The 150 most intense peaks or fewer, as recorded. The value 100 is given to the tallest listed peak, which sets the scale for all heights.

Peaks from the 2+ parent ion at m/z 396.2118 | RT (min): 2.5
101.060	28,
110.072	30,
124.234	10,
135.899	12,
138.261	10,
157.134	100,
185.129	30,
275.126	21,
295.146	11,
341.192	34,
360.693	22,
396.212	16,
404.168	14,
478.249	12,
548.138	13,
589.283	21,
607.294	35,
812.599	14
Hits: {"ALEHHGK": "strong, 95%"}
Monoisotopic mass: 790.4086 Da; Precursor error: +0.6 ppm; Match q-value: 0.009; Precursor neutral mass: 790.409 Da; Residues whose order the peaks leave open: H5-K7
Fragment matches: 110.072 (immonium H) | 157.134 (a2) | 185.129 (b2) | 275.126 (HH internal) | 295.146 (y5-H2O(2+)) | 341.192 (y3) | 360.693 (y6(2+)) | 396.212 (p(2+)) | 404.168 (EHH internal) | 478.249 (y4) | 589.283 (y5-H2O) | 607.294 (y5)

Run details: The peptides result from digestion with trypsin. Acquisition: HCD on Q Exactive HF.